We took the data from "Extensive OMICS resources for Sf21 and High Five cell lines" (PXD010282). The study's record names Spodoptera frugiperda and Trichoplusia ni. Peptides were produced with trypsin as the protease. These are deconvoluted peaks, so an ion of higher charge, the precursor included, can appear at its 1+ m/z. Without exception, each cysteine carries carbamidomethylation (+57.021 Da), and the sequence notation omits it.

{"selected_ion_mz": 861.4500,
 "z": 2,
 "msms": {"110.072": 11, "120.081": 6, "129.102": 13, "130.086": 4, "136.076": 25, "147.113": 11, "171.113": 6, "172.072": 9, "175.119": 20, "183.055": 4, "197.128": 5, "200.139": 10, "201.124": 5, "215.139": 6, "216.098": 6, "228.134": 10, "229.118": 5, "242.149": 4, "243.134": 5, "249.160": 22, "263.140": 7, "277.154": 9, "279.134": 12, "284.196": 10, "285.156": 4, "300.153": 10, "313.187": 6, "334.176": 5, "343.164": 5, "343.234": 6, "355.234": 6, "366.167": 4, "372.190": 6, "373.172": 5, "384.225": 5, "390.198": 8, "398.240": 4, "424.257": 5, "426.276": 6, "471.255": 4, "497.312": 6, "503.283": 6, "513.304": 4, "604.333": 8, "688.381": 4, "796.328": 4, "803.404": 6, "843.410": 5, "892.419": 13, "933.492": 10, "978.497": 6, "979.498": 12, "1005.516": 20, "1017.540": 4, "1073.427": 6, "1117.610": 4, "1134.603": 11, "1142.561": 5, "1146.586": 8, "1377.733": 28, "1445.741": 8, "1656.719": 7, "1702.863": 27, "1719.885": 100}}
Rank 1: YLGELETLDCGKPVK, 0.45; or YLADLETLDCGKPVK, 0.40
More than one sequence is compatible with the scan.
Peak labels for the leading candidate:
| m/z | ion |
|---|---|
| 129.102 | y1-H2O |
| 130.086 | y1-NH3 |
| 136.076 | Imm-Y |
| 147.113 | y1 |
| 249.160 | a2 |
| 277.154 | b2 |
| 334.176 | b3 |
| 343.234 | y3 |
| 688.381 | y6 |
| 803.404 | y7 |
| 1017.540 | y9 |
| 1146.586 | y10 |
| 1445.741 | y13 |